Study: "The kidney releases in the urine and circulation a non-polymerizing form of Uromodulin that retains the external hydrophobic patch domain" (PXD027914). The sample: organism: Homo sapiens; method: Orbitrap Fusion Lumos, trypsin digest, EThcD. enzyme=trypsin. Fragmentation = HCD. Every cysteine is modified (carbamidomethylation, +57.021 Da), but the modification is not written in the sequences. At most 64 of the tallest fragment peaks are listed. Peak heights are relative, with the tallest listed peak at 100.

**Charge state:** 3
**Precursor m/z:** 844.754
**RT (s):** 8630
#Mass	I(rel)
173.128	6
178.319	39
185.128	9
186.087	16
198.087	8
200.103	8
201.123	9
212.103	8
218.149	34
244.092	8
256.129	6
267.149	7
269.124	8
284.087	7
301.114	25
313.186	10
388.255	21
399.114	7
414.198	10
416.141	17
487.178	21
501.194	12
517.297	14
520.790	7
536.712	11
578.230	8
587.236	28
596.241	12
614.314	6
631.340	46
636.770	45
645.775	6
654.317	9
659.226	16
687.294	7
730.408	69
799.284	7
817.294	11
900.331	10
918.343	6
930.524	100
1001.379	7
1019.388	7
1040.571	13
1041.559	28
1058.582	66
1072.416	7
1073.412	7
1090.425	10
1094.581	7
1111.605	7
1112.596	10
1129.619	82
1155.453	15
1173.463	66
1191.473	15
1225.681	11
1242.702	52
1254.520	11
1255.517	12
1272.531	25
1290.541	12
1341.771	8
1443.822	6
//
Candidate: ANDDAGDGTTTATVLAQSIVNEGLKA (firm)
Modified residues: none
Elemental formula: C104H174N30O43
Calculated monoisotopic mass: 2531.2351 Da
Precursor neutral mass: 2531.240 Da
Peptide ends: one end was not made by the enzyme
Residues the ladder does not order: A1-N2, G6-D7, G8-T9, S18-I19, G23-L24, K25-A26
Ion assignments:
- LA internal, 185.128
- b2+, 186.087
- AQ internal, 200.103
- y2-NH3+, 201.123
- y2+, 218.149
- NE internal, 244.092
- b3-NH3+, 284.087
- b3+, 301.114
- LAQ internal, 313.186
- y4+, 388.255
- b4-NH3+, 399.114
- NEGL internal, 414.198
- b4+, 416.141
- b5+, 487.178
- y5+, 517.297
- y10-H2O++, 520.790
- y6-NH3+, 614.314
- y6+, 631.340
- b7+, 659.226
- y7+, 730.408
- b9-H2O+, 799.284
- b9+, 817.294
- b10-H2O+, 900.331
- b10+, 918.343
- y9+, 930.524
- b11-H2O+, 1001.379
- b11+, 1019.388
- y10-H2O+, 1040.571
- y10-NH3+, 1041.559
- y10+, 1058.582
- b12-H2O+, 1072.416
- b12-H2O+ isotope, 1073.412
- b12+, 1090.425
- y11-H2O+, 1111.605
- y11-NH3+, 1112.596
- y11+, 1129.619
- b13-H2O+, 1173.463
- b13+, 1191.473
- y12-NH3+, 1225.681
- y12+, 1242.702
- b14-H2O+, 1272.531
- b14+, 1290.541
- y13+, 1341.771